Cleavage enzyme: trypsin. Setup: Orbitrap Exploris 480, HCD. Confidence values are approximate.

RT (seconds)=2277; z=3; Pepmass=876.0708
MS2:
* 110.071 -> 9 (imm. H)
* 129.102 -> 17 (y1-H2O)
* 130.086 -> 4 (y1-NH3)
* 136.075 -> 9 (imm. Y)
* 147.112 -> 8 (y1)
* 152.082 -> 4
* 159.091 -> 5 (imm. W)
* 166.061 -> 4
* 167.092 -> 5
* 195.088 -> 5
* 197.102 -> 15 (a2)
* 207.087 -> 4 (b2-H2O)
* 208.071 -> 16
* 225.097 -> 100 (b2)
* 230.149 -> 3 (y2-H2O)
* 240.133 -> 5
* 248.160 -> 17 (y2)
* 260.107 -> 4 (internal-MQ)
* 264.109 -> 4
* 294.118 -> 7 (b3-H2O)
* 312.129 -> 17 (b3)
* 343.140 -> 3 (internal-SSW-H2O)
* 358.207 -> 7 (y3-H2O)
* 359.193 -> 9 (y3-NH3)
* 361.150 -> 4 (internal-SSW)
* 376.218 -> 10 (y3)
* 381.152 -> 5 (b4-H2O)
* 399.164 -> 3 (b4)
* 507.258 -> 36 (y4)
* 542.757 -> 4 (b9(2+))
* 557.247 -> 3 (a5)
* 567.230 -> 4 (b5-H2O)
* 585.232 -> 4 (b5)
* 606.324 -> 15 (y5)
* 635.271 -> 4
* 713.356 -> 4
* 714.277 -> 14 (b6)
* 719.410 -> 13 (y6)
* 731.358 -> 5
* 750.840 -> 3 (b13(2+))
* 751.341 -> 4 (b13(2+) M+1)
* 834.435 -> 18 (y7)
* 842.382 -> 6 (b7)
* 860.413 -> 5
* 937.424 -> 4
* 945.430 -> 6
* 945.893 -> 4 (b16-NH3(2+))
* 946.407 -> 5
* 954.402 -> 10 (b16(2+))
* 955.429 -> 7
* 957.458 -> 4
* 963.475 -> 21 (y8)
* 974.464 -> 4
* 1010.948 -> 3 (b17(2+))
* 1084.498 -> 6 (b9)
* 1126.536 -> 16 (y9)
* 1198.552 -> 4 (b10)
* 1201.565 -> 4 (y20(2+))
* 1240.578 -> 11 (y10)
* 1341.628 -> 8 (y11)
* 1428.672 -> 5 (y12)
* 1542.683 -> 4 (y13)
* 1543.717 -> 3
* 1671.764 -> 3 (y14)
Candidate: SHSSWEKLENSTNYEDLVMQTK, probability 99%
Molecular formula: C112H172N30O41S
Monoisotopic mass: 2625.2017 Da
Precursor mass error: -4.2 ppm
Matched intensity: 84%
Bond coverage: 20 of 21
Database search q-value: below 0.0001
Observed mass: 2625.191 Da
Order taken from the database: S1-H2